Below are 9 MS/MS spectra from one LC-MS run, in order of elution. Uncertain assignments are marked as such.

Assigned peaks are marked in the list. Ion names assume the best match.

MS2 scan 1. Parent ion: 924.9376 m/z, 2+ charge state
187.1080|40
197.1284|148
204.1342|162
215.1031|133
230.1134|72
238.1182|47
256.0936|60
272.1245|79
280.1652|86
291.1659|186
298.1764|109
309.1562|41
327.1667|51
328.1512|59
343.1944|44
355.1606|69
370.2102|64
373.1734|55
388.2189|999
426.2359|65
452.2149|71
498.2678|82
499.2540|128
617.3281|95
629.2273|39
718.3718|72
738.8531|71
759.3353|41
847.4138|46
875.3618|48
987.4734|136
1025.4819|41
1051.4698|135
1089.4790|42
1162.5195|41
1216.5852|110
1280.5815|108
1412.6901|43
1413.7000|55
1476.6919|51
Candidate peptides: no confident match

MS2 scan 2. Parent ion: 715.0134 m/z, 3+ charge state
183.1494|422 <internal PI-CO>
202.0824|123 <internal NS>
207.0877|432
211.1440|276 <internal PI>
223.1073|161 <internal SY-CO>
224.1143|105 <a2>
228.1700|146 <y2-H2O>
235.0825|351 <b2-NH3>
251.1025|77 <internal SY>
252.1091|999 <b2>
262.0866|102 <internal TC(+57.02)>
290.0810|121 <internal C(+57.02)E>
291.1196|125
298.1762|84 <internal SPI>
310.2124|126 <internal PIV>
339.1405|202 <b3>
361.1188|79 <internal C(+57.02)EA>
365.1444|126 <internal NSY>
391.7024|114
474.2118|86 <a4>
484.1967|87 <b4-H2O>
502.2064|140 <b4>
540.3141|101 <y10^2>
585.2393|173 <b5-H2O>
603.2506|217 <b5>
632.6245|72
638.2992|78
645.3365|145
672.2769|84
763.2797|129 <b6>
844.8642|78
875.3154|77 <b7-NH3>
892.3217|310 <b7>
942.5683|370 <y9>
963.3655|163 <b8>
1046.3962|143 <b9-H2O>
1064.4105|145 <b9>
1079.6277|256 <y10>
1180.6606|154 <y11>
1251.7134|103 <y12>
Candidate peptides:
1. HNSYTC(+57.02)EATHKTST(-18.01)SPIVK, probability 0.25
2. HNSYTC(+57.02)EATHKT(-18.01)STSPIVK, probability 0.25
3. HNSYTC(+57.02)EATHKTSTS(-18.01)PIVK, probability 0.15
4. HNSYTC(+57.02)EATHKTS(-18.01)TSPIVK, probability 0.15
These differ only in where the modification sits.

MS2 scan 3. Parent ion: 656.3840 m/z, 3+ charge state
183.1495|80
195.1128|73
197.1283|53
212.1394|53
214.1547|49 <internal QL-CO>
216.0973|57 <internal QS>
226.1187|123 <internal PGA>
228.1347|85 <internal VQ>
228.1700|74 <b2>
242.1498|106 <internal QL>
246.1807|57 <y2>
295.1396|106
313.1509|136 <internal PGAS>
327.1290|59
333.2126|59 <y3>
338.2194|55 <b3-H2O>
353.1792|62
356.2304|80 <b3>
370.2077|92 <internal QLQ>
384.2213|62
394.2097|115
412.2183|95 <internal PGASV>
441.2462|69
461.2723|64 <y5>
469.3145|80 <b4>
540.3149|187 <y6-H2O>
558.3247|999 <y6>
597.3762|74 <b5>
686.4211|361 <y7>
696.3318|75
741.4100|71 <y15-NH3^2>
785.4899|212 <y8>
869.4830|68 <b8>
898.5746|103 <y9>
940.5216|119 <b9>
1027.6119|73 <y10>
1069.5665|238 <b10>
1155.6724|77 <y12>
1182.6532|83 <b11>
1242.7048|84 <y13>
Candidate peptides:
1. KVQLQQSGAELVKPGASVK, probability 0.99
Matched intensity: 83%; Stretches of unproven order: K1-V2, G15-A16, V18-K19

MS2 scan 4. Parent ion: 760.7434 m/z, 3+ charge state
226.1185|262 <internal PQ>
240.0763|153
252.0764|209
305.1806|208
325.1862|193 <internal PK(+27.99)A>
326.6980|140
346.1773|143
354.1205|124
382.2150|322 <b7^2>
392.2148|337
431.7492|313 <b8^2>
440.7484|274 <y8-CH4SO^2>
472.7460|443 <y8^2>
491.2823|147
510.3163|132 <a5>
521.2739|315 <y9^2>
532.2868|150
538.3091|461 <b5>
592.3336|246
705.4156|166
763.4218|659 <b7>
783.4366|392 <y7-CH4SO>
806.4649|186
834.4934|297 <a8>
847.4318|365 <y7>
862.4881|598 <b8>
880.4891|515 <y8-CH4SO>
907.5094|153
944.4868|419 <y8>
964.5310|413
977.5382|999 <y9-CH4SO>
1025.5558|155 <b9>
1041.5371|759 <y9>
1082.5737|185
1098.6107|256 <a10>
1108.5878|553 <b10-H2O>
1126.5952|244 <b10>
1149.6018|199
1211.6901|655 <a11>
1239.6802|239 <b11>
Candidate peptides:
1. GRPK(+27.99)APQVYTIPPPKEQM(+15.99)AK, probability 0.35

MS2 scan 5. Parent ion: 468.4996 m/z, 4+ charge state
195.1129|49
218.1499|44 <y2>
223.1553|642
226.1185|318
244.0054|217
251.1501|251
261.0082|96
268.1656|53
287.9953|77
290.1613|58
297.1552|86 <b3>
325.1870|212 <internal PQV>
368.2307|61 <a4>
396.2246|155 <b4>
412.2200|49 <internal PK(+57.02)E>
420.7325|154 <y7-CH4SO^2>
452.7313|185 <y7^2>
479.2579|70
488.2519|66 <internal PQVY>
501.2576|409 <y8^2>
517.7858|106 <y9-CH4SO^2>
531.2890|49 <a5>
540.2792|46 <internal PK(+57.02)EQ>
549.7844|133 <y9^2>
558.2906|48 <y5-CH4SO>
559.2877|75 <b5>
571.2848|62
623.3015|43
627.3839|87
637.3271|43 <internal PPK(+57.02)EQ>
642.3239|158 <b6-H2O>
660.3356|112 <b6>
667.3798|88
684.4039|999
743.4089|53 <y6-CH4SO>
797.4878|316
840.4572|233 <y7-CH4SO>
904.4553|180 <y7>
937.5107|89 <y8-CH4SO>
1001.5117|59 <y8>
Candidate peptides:
1. APQVYTIPPPK(+57.02)EQM(+15.99)AK, probability 0.60
2. APQVYTIPPPKE(+57.02)QM(+15.99)AK, probability 0.10
These differ only in where the modification sits.

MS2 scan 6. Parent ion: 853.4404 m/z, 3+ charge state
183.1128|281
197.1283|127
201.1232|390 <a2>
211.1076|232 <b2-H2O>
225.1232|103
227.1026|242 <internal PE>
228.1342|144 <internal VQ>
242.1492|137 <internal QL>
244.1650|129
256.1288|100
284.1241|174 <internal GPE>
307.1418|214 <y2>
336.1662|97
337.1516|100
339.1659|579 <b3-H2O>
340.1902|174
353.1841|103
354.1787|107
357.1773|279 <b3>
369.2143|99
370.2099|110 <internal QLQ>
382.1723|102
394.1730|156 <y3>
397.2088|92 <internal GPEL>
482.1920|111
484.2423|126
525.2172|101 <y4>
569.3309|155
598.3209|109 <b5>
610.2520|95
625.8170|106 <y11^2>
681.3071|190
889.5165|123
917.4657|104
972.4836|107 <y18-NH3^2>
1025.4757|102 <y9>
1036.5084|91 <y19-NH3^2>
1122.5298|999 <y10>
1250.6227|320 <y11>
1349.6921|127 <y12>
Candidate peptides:
1. EVQLQQSGPELVKPGASVK(+58.01)MSC(+57.02)K, probability 0.35

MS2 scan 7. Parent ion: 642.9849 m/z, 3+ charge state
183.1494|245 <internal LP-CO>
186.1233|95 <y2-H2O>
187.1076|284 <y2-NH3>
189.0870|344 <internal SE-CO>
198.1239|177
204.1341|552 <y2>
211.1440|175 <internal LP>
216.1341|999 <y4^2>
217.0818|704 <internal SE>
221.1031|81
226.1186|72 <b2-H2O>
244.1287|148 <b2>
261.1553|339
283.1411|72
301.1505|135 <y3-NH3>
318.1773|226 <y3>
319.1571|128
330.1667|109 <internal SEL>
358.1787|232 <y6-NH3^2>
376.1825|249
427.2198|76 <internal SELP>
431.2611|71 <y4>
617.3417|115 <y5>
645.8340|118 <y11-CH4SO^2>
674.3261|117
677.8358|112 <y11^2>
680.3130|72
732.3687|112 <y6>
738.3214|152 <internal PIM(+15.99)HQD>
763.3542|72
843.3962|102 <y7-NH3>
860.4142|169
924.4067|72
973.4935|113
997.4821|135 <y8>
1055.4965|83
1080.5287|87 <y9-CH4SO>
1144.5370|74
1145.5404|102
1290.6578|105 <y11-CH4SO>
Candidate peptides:
1. (+57.02)-SVSELPIM(+15.99)HQDWLNGK, probability 0.70

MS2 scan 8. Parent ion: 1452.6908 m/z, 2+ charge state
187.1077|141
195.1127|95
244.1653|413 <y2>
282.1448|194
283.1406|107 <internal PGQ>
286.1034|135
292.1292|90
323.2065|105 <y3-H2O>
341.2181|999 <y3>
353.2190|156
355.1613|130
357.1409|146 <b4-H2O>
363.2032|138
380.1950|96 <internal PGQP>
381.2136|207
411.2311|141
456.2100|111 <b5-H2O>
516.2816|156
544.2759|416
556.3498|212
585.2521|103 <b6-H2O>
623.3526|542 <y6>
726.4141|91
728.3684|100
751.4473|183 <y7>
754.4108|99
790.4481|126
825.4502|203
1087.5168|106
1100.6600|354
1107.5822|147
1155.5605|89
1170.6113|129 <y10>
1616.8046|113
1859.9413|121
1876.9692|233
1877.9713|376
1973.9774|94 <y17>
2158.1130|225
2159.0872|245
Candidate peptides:
1. ASESVEYYGTSLMQWYQQKPGQPPK as its M+2 isotope, probability 0.75
2. ASESVEYYGTSLMQ(+0.98)WYQQKPGQPPK as its M+1 isotope, probability 0.10
The 1 Da shift has two readings: isotope or deamidation.

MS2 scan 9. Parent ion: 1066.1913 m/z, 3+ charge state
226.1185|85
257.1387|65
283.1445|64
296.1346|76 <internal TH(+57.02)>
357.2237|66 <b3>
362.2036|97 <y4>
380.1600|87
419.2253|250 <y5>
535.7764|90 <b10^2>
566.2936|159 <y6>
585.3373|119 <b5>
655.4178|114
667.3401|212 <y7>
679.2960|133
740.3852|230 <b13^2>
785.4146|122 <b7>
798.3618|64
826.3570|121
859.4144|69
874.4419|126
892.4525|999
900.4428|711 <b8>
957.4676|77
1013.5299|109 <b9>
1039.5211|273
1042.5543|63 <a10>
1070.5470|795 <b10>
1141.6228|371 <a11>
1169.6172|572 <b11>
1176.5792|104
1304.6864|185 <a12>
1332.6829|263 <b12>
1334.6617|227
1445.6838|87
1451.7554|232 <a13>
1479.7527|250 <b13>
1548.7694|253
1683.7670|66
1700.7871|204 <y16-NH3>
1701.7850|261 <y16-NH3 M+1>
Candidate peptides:
1. ISRVEAEDLGVYFC(+57.02)SQSTH(+57.02)VPPTFGGGTK, probability 0.35

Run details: The digesting enzyme was trypsin. Precursors were fragmented using HCD; instrument: Q Exactive.